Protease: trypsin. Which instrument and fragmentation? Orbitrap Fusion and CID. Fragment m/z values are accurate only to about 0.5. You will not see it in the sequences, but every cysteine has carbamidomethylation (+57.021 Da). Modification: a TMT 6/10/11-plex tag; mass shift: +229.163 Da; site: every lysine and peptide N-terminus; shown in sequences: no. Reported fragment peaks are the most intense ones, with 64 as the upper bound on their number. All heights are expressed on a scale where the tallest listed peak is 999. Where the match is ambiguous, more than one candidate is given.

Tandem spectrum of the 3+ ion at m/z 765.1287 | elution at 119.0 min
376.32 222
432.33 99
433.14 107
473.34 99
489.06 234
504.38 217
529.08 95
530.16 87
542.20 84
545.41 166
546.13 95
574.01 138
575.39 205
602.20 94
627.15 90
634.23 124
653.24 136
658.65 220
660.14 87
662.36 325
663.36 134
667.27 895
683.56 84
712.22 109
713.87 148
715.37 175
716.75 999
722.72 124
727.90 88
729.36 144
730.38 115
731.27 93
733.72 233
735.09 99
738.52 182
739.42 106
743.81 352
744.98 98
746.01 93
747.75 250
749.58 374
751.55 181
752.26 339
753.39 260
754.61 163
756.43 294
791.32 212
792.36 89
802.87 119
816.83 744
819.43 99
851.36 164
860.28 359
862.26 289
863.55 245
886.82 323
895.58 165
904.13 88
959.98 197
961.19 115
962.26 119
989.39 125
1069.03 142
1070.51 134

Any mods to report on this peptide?
None.

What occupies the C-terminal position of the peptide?
It is lysine (K).

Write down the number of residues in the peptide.
Its length is 15 residues.

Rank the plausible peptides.
KLYILGGEVAESAQK (confidence 0.99)

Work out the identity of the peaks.
y(1) +K = 376.32, y(2) +Q = 504.38, y(3) +A = 575.39, y(4) +S = 662.36, y(5) +E = 791.32, b(3) +KLY = 863.55, b(4)++ +I = 489.06, b(8)++ = 667.27, b(9)++ +V = 716.75, b(10)++ +A = 752.26, b(11)++ +E = 816.83, b(12)++ +S = 860.28, b(13)++ +A = 895.58, y(4) isotope = 663.36, y(5) isotope = 792.36

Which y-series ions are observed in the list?
y1, y2, y3, y4 and y5.

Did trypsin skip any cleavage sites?
1 found, after K1.